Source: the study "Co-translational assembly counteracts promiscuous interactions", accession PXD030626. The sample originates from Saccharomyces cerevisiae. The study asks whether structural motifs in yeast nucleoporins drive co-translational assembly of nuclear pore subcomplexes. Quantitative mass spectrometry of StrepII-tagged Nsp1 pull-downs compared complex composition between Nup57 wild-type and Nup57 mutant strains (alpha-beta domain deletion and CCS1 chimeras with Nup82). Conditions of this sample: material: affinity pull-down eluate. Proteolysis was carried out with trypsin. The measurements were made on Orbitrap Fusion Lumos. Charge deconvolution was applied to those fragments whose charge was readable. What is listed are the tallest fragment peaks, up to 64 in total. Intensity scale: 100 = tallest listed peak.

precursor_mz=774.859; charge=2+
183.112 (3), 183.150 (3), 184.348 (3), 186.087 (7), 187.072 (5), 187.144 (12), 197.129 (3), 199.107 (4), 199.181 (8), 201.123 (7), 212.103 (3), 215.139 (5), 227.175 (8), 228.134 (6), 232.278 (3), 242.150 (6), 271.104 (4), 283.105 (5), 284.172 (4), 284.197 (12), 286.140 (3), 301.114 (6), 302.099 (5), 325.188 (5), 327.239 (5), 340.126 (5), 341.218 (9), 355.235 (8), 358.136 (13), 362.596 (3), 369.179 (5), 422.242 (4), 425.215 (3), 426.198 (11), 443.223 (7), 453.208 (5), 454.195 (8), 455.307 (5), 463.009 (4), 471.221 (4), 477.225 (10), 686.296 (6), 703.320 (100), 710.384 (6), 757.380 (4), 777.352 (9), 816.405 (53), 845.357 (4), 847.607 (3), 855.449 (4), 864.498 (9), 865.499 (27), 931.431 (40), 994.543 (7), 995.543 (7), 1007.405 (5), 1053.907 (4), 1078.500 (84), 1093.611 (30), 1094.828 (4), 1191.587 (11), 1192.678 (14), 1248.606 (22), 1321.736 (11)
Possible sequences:
1. DGQGLFDIPEGMNR (prob. 0.99)
PTMs: none
Formula: C65H101N19O23S
Monoisotopic mass: 1547.7038 Da
Intensity explained: 56%
Protein match: Antiviral helicase SKI2 (SKI2, P35207)
Residues: 189-202
Neutral mass: 1547.703 Da
Residues whose order the peaks leave open: D1-Q3, P9-E10, G11-R14
Peak assignments:
186.087 → internal-GQ
187.072 → internal-EG
283.105 → b3-H2O
301.114 → b3
340.126 → b4-H2O
358.136 → b4
443.223 → a5
453.208 → b5-H2O
454.195 → b5-NH3
471.221 → b5
477.225 → y4
686.296 → y6-NH3
703.320 → y6
816.405 → y7
931.431 → y8
1078.500 → y9
1191.587 → y10
1248.606 → y11